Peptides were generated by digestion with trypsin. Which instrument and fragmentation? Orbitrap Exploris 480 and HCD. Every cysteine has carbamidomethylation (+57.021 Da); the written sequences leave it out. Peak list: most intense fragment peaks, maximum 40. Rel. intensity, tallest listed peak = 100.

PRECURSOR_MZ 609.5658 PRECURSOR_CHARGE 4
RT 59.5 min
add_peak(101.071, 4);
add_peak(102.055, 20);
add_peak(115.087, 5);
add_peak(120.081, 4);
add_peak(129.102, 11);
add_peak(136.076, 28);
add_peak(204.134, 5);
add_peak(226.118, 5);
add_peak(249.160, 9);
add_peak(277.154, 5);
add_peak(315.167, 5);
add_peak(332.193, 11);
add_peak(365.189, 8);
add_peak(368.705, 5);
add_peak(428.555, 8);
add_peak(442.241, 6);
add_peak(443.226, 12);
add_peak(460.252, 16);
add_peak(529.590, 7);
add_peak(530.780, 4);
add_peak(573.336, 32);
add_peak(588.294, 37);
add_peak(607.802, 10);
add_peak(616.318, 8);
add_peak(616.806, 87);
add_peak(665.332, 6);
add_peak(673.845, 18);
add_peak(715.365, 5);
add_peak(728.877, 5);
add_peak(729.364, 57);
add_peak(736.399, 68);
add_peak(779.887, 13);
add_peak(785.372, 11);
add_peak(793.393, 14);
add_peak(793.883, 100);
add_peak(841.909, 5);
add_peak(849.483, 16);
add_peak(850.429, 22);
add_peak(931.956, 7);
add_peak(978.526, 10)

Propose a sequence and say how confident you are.
N[Deamidated]ALRRPSYTN[Deamidated]GPQEIYIQQGK, probability 90%

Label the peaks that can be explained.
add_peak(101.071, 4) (imm(Q));
add_peak(102.055, 20) (imm(E));
add_peak(115.087, 5) (none);
add_peak(120.081, 4) (none);
add_peak(129.102, 11) (y1-H2O);
add_peak(136.076, 28) (imm(Y));
add_peak(204.134, 5) (y2);
add_peak(226.118, 5) (int(PQ));
add_peak(249.160, 9) (int(IY-CO));
add_peak(277.154, 5) (int(IY));
add_peak(315.167, 5) (y3-NH3);
add_peak(332.193, 11) (y3);
add_peak(365.189, 8) (none);
add_peak(368.705, 5) (y6 2+);
add_peak(428.555, 8) (none);
add_peak(442.241, 6) (y4-H2O);
add_peak(443.226, 12) (y4-NH3);
add_peak(460.252, 16) (y4);
add_peak(529.590, 7) (b14 3+);
add_peak(530.780, 4) (b9 2+);
add_peak(573.336, 32) (y5);
add_peak(588.294, 37) (b10 2+);
add_peak(607.802, 10) (b11-H2O 2+);
add_peak(616.318, 8) (none);
add_peak(616.806, 87) (b11 2+);
add_peak(665.332, 6) (b12 2+);
add_peak(673.845, 18) (none);
add_peak(715.365, 5) (none);
add_peak(728.877, 5) (none);
add_peak(729.364, 57) (b13 2+);
add_peak(736.399, 68) (y6);
add_peak(779.887, 13) (none);
add_peak(785.372, 11) (b14-NH3 2+);
add_peak(793.393, 14) (none);
add_peak(793.883, 100) (b14 2+);
add_peak(841.909, 5) (b15-NH3 2+);
add_peak(849.483, 16) (y7);
add_peak(850.429, 22) (b15 2+);
add_peak(931.956, 7) (b16 2+);
add_peak(978.526, 10) (y8)

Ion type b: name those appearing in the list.
b9, b10, b11, b12, b13, b14, b15 and b16.

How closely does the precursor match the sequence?
Theoretical m/z 609.5633; mass error +4.1 ppm.

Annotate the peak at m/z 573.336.
The peak at m/z 573.336 belongs to y5, i.e. the last 5 residues (IQQGK), charge 1+.